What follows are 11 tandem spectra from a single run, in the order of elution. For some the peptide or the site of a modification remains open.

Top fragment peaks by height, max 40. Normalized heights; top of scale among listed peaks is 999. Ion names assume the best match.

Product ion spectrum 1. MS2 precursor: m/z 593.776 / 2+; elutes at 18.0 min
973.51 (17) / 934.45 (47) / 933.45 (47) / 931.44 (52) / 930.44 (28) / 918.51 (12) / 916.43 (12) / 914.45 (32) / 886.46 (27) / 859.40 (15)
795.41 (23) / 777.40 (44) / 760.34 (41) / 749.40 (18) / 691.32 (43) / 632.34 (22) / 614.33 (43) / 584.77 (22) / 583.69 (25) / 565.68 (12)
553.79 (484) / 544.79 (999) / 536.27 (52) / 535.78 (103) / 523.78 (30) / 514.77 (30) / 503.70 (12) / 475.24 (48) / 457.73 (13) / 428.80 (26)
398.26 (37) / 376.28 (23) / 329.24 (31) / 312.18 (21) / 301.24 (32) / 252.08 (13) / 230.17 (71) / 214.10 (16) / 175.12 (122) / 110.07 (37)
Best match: unidentified

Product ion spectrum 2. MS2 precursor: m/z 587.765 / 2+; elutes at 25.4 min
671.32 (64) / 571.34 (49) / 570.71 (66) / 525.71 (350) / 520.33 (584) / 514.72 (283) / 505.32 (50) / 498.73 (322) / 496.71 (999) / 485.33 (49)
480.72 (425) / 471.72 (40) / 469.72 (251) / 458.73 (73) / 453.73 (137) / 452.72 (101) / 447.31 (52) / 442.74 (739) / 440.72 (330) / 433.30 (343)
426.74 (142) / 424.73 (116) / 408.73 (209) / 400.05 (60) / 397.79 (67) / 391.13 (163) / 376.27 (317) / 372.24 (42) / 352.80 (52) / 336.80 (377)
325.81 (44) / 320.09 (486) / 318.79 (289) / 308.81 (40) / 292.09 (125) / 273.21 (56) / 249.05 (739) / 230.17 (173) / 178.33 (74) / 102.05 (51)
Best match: no reliable match

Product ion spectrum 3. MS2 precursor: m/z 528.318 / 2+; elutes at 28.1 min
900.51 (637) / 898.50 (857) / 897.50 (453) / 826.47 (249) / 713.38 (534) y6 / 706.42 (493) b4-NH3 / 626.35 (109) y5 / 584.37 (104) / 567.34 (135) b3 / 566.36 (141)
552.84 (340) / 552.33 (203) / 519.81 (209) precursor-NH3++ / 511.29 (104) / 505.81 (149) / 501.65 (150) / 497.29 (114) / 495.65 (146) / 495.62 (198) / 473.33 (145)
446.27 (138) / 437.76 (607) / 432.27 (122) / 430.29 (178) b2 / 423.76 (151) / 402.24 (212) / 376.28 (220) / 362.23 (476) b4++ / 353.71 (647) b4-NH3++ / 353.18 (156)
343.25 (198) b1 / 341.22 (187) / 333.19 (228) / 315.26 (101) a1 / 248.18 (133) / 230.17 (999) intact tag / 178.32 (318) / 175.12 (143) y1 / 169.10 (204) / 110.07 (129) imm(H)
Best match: (tmt)-LSHRSAR, moderate

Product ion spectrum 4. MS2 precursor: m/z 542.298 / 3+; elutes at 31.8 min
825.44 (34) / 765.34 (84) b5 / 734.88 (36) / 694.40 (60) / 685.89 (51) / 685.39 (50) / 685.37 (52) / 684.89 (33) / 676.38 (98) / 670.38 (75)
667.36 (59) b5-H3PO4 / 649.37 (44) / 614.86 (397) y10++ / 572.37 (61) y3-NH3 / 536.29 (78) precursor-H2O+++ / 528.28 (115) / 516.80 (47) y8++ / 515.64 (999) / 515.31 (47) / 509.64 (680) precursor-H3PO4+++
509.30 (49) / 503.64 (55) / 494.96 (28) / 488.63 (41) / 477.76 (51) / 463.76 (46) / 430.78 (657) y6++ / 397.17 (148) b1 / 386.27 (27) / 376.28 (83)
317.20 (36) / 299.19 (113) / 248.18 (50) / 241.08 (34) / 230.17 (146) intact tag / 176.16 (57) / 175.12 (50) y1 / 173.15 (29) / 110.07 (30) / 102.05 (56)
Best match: (tmt)-S(ph)PVGDTGLGK(tmt)R, low

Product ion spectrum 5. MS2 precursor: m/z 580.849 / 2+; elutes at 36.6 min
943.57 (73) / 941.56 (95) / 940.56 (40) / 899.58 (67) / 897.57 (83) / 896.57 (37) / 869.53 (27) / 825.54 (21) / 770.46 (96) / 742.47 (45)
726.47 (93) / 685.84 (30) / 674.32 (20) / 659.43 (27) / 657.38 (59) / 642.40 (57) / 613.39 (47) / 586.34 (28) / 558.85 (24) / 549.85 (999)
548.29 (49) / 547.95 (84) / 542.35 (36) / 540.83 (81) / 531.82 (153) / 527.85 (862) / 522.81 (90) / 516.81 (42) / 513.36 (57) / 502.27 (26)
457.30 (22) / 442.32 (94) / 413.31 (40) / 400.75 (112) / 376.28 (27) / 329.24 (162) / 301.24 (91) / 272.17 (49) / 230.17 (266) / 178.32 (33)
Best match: no reliable match

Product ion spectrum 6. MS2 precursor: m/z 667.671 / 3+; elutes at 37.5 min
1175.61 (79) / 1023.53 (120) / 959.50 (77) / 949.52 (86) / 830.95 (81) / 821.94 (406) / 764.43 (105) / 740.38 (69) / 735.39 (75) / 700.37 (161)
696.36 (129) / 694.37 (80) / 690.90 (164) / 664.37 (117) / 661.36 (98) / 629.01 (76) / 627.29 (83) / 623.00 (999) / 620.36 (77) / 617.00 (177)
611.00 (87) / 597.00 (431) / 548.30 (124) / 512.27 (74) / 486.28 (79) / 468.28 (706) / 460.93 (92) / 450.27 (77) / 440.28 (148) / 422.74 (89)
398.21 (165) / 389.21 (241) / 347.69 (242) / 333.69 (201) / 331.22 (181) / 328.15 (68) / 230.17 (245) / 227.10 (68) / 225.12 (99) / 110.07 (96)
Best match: no reliable match

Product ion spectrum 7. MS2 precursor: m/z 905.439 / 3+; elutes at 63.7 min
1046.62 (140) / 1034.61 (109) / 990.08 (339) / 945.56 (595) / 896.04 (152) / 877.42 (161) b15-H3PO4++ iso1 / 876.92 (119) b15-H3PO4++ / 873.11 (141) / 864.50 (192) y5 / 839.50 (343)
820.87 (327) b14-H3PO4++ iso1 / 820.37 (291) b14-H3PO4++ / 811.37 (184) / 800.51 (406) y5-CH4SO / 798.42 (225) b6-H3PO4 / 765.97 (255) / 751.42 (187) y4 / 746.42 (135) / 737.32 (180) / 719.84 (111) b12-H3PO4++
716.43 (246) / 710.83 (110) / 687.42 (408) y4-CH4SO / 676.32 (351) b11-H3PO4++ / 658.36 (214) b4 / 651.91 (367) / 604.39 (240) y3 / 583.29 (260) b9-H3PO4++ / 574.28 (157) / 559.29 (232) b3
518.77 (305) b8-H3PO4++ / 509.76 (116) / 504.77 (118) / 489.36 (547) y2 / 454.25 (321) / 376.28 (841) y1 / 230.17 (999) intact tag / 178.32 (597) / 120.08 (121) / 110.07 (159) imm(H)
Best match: (tmt)-AEEVAS(ph)HTEADSSNIIM(ox)DLK(tmt), high; or (tmt)-AEEVASHT(ph)EADSSNIIM(ox)DLK(tmt), very low
Calculated monoisotopic mass: 2713.2923 Da
From protein: Isoform 3 of Titin (Ttn, A2ASS6-3)
Protein's organism: Mus musculus
Order taken from the database: A1-E3, A5-I15

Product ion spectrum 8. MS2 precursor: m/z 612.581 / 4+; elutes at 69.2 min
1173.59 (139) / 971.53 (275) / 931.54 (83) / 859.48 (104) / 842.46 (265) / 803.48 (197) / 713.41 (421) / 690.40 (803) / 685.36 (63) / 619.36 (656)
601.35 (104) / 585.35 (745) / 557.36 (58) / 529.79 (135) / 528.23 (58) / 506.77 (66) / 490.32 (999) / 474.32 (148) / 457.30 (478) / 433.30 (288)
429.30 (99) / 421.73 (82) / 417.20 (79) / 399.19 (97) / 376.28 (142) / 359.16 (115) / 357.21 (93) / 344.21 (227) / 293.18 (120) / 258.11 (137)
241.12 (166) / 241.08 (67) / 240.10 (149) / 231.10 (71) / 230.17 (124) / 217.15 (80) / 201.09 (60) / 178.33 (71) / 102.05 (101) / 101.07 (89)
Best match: unassigned

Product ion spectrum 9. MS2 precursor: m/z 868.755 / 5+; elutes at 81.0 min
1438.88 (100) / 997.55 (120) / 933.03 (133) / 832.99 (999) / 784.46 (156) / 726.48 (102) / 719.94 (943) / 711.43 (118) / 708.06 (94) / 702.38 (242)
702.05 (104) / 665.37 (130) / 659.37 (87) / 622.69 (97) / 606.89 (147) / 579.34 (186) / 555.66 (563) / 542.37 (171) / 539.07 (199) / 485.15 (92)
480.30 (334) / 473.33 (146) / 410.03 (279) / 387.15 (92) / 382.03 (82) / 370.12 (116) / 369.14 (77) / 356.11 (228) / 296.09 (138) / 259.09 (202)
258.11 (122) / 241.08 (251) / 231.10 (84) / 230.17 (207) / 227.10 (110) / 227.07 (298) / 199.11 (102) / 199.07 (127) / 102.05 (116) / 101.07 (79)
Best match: unknown

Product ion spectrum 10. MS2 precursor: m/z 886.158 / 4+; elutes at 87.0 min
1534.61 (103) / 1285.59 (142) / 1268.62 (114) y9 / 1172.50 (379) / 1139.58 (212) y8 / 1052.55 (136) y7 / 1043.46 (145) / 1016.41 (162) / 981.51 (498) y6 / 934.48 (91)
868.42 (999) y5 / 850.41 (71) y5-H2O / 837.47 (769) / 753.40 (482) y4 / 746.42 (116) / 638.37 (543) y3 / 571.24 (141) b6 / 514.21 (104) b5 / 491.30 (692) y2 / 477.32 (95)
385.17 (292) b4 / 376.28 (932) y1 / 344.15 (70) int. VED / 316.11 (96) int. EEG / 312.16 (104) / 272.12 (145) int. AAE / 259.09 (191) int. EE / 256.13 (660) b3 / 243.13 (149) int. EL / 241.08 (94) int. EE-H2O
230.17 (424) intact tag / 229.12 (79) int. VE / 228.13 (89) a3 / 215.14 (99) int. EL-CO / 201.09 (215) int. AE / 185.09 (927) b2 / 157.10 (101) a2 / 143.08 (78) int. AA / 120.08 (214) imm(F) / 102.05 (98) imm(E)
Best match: (ac)-AAAEEGC(mmts)GVGVEDDRELEELLESALDDFDK(tmt), high
Calculated monoisotopic mass: 3540.5963 Da
From protein: Peroxisomal biogenesis factor 19 (Pex19, Q8VCI5)
Protein's organism: Mus musculus
Order taken from the database: A1-A2, C7-L21

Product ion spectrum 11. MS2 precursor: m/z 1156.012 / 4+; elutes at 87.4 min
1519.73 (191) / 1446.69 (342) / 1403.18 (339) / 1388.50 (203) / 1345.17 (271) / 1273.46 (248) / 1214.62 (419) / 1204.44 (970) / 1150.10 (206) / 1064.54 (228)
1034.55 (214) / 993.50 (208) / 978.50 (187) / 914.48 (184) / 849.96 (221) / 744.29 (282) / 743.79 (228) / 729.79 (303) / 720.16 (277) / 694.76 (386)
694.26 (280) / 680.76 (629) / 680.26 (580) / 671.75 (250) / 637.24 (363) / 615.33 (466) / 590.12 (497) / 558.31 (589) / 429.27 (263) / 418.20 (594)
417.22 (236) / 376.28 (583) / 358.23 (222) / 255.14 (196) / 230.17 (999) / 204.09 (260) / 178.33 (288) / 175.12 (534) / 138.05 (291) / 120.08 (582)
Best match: no reliable match

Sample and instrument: Material from Mus musculus was analysed. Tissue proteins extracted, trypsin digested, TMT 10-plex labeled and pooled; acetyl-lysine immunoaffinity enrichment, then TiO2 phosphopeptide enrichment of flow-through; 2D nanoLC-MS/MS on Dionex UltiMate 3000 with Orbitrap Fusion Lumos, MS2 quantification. Recorded for this sample: strain: C57BL/6J; material: quadriceps muscle; extract: TiO2 phosphopeptide enrichment (acetyl-lysine flow-through); sex: female; mixed groups: young, aged, aged + Corylin, pooled reference. The proteins underwent trypsin digestion. Measured on Orbitrap Fusion Lumos.